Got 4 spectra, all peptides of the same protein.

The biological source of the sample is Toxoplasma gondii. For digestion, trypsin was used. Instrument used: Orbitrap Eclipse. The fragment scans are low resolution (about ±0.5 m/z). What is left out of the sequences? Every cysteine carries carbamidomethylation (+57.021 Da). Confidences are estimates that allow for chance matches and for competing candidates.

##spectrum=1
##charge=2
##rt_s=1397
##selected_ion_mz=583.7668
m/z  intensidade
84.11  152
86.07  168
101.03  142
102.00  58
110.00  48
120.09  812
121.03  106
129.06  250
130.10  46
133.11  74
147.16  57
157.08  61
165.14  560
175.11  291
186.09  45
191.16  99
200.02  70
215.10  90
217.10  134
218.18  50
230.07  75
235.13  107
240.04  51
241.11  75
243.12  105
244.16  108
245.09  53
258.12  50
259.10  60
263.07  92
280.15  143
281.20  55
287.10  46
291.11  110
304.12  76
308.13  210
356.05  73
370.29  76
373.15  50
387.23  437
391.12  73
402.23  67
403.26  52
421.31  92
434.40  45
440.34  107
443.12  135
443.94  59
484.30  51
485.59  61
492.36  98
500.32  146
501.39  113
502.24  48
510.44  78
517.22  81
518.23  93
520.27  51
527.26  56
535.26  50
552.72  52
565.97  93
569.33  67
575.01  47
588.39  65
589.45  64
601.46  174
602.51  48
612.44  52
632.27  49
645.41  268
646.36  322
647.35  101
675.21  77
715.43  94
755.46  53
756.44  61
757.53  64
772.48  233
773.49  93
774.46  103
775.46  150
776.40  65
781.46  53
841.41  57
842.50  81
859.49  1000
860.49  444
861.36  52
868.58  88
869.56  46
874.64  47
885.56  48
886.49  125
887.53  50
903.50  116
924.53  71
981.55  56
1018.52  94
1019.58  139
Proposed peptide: FCSGNTLPDR
Chance of being right: 0.99
Fragment ions: {"86.07": "imm L/I", "175.11": "y1", "280.15": "a2", "308.13": "b2", "370.29": "y3-NH3", "387.23": "y3", "500.32": "y4", "601.46": "y5", "602.51": "y5 13C", "715.43": "y6", "755.46": "y7-NH3", "772.48": "y7", "773.49": "y7 13C", "841.41": "y8-H2O", "859.49": "y8", "860.49": "y8 13C", "1019.58": "y9"}

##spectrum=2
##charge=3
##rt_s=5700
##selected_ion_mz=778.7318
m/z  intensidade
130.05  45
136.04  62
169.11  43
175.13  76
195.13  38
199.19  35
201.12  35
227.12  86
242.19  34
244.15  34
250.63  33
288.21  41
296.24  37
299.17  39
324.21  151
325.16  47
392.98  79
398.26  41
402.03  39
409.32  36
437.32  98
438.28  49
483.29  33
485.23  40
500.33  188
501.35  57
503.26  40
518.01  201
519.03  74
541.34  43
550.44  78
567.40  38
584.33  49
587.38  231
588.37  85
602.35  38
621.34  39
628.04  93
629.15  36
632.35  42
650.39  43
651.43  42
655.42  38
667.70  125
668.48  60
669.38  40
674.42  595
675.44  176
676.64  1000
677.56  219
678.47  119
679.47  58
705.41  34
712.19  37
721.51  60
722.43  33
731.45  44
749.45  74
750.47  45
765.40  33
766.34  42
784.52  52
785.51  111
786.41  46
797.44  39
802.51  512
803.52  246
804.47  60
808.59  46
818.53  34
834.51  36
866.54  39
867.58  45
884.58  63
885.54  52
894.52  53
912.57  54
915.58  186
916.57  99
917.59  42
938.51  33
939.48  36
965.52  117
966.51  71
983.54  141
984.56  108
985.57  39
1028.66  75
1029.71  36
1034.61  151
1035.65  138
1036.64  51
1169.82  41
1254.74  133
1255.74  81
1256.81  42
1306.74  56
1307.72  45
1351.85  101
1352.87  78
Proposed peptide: VSGATWFYAPPELLQSSPVER
Chance of being right: 0.99
Fragment ions: {"175.13": "y1", "244.15": "b3", "398.26": "b5-H2O", "483.29": "y4-NH3", "500.33": "y4", "501.35": "y4 13C", "584.33": "b6-H2O", "587.38": "y5", "588.37": "y5 13C", "602.35": "b6", "628.04": "y11++", "674.42": "y6", "675.44": "y6 13C", "676.64": "y12++", "731.45": "b7-H2O", "749.45": "b7", "750.47": "b7 13C", "802.51": "y7", "803.52": "y7 13C", "894.52": "b8-H2O", "912.57": "b8", "915.58": "y8", "916.57": "y8 13C", "965.52": "b9-H2O", "983.54": "b9", "984.56": "b9 13C", "1028.66": "y9", "1029.71": "y9 13C", "1254.74": "y11", "1255.74": "y11 13C", "1306.74": "b12", "1307.72": "b12 13C", "1351.85": "y12", "1352.87": "y12 13C"}

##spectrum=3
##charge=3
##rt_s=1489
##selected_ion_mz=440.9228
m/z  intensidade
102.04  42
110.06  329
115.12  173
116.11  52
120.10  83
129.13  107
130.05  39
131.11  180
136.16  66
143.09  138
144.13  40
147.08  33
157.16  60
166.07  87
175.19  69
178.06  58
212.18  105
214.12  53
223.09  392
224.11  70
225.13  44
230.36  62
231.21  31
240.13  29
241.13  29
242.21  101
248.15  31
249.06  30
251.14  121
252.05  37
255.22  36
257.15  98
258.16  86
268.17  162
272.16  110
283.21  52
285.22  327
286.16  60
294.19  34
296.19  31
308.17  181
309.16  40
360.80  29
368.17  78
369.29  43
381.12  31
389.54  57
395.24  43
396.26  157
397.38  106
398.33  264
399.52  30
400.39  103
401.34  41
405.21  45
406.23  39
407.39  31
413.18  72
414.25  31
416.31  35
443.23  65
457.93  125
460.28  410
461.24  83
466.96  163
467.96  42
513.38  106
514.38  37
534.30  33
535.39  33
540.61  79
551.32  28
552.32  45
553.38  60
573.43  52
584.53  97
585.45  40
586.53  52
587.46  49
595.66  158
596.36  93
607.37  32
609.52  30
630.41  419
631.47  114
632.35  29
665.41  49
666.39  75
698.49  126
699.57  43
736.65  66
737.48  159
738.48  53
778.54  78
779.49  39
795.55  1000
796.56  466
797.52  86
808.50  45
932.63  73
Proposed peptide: LQFHPNALKPR
Chance of being right: 0.99
Fragment ions: {"110.06": "imm H", "120.10": "imm F", "157.16": "y1-H2O", "175.19": "y1", "242.21": "b2", "257.15": "y4++", "272.16": "y2", "398.33": "y7++", "400.39": "y3", "466.96": "y8++", "513.38": "y4", "514.38": "y4 13C", "584.53": "y5", "585.45": "y5 13C", "698.49": "y6", "699.57": "y6 13C", "737.48": "b6", "738.48": "b6 13C", "795.55": "y7", "796.56": "y7 13C", "808.50": "b7", "932.63": "y8"}

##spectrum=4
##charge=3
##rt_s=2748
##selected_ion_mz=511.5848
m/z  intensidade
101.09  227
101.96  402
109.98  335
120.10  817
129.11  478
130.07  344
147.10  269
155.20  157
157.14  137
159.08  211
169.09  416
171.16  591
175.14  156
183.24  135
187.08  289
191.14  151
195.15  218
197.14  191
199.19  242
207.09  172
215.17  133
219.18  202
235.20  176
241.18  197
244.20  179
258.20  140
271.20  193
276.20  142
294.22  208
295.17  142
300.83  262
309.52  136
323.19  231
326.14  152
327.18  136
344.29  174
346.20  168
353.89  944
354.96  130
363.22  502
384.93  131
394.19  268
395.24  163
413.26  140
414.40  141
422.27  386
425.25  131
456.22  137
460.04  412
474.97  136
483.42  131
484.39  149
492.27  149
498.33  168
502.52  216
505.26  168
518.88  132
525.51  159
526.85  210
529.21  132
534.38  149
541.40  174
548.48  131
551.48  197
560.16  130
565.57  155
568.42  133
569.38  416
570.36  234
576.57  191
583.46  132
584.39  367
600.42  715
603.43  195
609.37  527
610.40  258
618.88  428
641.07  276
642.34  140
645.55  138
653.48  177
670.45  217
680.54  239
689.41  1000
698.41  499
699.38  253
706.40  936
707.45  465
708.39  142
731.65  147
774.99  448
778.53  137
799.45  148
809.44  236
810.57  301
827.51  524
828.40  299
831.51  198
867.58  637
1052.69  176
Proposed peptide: GAGHVFEEPVFSEK
Chance of being right: 0.99
Fragment ions: {"101.09": "a2", "109.98": "imm H", "120.10": "imm F", "129.11": "b2", "147.10": "y1", "258.20": "y2-H2O", "276.20": "y2", "323.19": "b4", "346.20": "y3-NH3", "353.89": "y6++", "363.22": "y3", "414.40": "b8++", "422.27": "b5", "492.27": "y4-H2O", "569.38": "b6", "609.37": "y5", "610.40": "y5 13C", "698.41": "b7", "699.38": "b7 13C", "706.40": "y6", "707.45": "y6 13C", "809.44": "b8-H2O", "827.51": "b8", "828.40": "b8 13C"}

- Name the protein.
  Protein kinase (TGME49_231070, S8F667).

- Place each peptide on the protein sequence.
  FCSGNTLPDR (197-206), LQFHPNALKPR (689-699), VSGATWFYAPPELLQSSPVER (887-907), GAGHVFEEPVFSEK (921-934).

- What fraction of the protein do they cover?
  They cover 4% of the protein, 56 of its 1318 residues.